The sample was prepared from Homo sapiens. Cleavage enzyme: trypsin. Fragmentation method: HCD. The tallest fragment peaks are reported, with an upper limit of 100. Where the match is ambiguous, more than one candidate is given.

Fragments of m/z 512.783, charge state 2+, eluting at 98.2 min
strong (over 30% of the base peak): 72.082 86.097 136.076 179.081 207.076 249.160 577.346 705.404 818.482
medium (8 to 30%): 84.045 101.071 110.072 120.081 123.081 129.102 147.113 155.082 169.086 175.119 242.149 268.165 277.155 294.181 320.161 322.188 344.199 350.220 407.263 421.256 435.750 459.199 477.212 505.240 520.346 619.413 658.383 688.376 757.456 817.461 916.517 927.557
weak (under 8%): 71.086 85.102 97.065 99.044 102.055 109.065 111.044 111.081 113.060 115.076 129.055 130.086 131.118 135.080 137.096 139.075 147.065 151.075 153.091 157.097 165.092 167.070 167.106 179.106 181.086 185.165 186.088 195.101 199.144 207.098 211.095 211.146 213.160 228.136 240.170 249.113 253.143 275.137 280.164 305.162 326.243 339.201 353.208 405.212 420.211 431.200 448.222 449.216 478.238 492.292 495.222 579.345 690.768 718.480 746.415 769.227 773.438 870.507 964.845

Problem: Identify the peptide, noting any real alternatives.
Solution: (+43.01)-YLQGVVFR
Match confidence: confident

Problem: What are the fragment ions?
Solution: imm. V (72.08) | imm. Q-NH3 (84.05) | imm. L/I (86.10) | imm. Q (101.07) | imm. F (120.08) | internal GV-CO (129.10) | imm. Y (136.08) | internal GV (157.10) | y1 (175.12) | a1 (179.08) | internal QG (186.09) | internal VV (199.14) | b1 (207.08) | internal LQ (242.15) | y2-NH3 (305.16) | b2 (320.16) | y2 (322.19) | y6++ (353.21) | y3 (421.26) | b3 (448.22) | b4 (505.24) | y5 (577.35) | y6-NH3 (688.38) | y6 (705.40) | y7 (818.48)

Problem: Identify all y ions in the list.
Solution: y1, y2, y3, y5, y6 and y7.

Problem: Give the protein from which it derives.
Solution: Zinc finger protein 462 (ZNF462, Q96JM2), residues 2294 to 2301.